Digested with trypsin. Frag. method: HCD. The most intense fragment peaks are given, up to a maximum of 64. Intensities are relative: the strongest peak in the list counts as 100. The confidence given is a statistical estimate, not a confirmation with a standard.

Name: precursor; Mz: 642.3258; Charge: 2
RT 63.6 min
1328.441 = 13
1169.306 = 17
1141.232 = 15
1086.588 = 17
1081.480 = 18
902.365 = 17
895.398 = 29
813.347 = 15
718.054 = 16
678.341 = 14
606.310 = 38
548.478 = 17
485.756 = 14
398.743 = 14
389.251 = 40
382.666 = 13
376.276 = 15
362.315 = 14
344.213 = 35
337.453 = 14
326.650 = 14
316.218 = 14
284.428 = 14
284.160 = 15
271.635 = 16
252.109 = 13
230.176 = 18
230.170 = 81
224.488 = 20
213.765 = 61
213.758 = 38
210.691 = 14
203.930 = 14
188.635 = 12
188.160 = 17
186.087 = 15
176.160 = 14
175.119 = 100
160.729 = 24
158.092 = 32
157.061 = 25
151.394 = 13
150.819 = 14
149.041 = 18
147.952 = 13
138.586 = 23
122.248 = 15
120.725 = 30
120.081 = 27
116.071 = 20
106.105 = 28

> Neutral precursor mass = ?
Taking the proton mass 1.00728 off the m/z and then multiplying by 2 gives 1282.637 Da.

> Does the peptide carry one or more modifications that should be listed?
The answer is yes: a TMT 6/10/11-plex tag on the N-terminus.

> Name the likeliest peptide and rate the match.
(tmt)-NFDSSDTLR
Est. probability: 0.95

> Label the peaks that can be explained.
m/z 175.12: y(1)
m/z 389.25: y(3)
m/z 678.34: y(6)
m/z 344.21: b(1)
m/z 606.31: b(3)
m/z 895.40: b(6)
m/z 158.09: y(1)-17
m/z 316.22: a(1)
m/z 120.08: F immonium
m/z 230.17: whole tag

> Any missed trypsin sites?
No.

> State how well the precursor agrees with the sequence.
By calculation the m/z is 642.3251, which means an error of +1.1 ppm.